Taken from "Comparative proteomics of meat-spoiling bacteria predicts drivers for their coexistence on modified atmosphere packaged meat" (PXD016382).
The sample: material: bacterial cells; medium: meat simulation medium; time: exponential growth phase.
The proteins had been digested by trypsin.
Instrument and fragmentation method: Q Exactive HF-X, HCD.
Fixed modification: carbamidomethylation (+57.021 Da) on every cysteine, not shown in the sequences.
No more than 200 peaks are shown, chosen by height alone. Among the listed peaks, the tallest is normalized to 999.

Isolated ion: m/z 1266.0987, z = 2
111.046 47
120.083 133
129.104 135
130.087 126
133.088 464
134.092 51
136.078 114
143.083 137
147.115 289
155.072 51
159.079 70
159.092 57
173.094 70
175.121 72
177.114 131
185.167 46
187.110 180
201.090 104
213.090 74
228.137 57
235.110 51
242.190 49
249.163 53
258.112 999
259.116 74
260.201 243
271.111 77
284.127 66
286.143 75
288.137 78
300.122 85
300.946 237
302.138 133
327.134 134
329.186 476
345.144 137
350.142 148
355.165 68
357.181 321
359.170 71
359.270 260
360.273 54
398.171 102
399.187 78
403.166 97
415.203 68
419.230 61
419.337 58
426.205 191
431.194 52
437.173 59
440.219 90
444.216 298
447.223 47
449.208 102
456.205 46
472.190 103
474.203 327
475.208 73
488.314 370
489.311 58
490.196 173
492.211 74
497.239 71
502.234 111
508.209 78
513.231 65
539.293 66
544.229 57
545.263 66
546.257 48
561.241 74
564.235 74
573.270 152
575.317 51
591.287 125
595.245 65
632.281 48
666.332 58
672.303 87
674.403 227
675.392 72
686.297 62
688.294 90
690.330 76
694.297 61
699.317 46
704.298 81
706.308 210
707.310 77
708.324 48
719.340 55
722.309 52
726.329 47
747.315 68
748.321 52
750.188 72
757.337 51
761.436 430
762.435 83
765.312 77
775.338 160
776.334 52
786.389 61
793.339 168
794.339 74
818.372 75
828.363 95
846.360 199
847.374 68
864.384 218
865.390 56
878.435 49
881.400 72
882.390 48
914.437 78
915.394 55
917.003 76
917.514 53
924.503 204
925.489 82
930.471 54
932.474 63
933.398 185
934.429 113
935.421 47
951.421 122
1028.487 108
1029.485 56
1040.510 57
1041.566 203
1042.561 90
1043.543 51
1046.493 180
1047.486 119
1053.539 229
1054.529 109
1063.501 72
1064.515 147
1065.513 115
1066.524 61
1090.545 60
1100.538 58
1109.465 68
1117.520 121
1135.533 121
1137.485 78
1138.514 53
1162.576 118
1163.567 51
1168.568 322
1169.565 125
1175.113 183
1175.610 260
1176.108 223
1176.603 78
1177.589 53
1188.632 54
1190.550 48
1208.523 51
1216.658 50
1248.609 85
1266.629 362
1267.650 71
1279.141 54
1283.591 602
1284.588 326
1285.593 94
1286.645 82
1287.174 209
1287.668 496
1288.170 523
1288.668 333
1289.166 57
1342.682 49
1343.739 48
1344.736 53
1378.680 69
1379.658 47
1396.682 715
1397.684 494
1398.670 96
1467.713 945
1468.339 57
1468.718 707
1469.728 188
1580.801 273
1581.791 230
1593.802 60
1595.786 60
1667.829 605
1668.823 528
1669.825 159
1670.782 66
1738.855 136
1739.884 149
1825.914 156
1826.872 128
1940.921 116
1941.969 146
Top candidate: AADVSFDSASLALDDEYSWEVIK [90%]
Mods: none; Chemical formula: C113H167N25O41; Calculated monoisotopic mass: 2530.1751 Da; Share of listed intensity explained: 57%; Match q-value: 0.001; From protein: Arginine--tRNA ligase (argS, A0AAW9K761); Position in protein: 464-486; Organism: Carnobacterium maltaromaticum
Annotation: [(120.083, "imm(F)"), (129.104, "y1-H2O"), (130.087, "y1-NH3"), (136.078, "imm(Y)"), (143.083, "b2"), (147.115, "y1"), (159.079, "int(SA)"), (159.092, "imm(W)"), (187.110, "int(VS)"), (235.110, "int(SF)"), (242.190, "y2-H2O"), (258.112, "b3"), (259.116, "b3+i"), (260.201, "y2"), (284.127, "int(DVS-H2O)"), (286.143, "int(ADV)"), (302.138, "int(DVS)"), (329.186, "a4"), (350.142, "int(SFD)"), (357.181, "b4"), (359.270, "y3"), (360.273, "y3+i"), (403.166, "int(SWE)"), (415.203, "int(WEV)"), (426.205, "b5-H2O"), (437.173, "int(SFDS)"), (444.216, "b5"), (449.208, "int(DVSF)"), (488.314, "y4"), (502.234, "int(SWEV)"), (573.270, "b6-H2O"), (591.287, "b6"), (674.403, "y5"), (688.294, "b7-H2O"), (690.330, "y11-NH3²⁺"), (706.308, "b7"), (707.310, "b7+i"), (761.436, "y6"), (762.435, "y6+i"), (775.338, "b8-H2O"), (793.339, "b8"), (794.339, "b8+i"), (846.360, "b9-H2O"), (864.384, "b9"), (865.390, "b9+i"), (924.503, "y7"), (933.398, "b10-H2O"), (951.421, "b10"), (1046.493, "b11-H2O"), (1053.539, "y8"), (1064.515, "b11"), (1065.513, "b11+i"), (1066.524, "b11+2i"), (1117.520, "b12-H2O"), (1135.533, "b12"), (1168.568, "y9"), (1169.565, "y9+i"), (1248.609, "b13"), (1283.591, "y10"), (1284.588, "y10+i"), (1285.593, "y10+2i"), (1378.680, "y11-H2O"), (1379.658, "y11-NH3"), (1396.682, "y11"), (1397.684, "y11+i"), (1467.713, "y12"), (1468.718, "y12+i"), (1469.728, "y12+2i"), (1580.801, "y13"), (1667.829, "y14"), (1668.823, "y14+i"), (1669.825, "y14+2i"), (1738.855, "y15"), (1825.914, "y16"), (1940.921, "y17")]